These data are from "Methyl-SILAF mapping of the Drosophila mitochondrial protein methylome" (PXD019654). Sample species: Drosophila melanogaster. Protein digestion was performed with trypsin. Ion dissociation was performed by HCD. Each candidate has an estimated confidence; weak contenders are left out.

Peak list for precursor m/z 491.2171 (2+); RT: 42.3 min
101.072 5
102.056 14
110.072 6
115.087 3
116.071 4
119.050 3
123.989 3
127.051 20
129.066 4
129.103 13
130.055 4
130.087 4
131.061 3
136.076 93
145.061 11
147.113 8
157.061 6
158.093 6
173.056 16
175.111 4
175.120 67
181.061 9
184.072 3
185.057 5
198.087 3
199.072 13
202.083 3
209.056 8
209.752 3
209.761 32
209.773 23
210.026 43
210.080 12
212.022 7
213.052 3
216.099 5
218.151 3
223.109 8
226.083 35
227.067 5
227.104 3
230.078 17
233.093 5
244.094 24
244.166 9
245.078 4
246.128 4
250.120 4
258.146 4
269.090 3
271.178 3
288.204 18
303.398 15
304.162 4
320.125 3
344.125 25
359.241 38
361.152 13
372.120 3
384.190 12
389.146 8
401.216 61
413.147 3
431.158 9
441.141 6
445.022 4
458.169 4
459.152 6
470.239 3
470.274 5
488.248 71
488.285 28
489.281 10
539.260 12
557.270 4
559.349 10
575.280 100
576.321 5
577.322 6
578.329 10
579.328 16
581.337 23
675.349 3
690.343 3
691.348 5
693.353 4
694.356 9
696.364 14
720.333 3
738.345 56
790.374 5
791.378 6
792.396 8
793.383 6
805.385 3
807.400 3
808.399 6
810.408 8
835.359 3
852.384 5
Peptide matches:
1. ENYSSPER (90%)
Chemical formula: C40H60N12O17
Calculated monoisotopic mass: 980.4199 Da
Error: -0.3 ppm
Explained intensity: 45%
Bonds covered: 7 of 7
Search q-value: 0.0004
Residues the ladder does not order: none
Assignments: y1 175.12; y2 304.16; y3 401.22; y4 488.25; y5 575.28; y6 738.35; y7 852.38; b2 244.09; y1-NH3 158.09; y3-NH3 384.19; y4-H2O 470.24; y5-H2O 557.27; y6-H2O 720.33; y7-NH3 835.36; b2-H2O 226.08; b2-NH3 227.07; b3-H2O 389.15; a1 102.06; a2 216.10; int. PE 227.10; Y immonium 136.08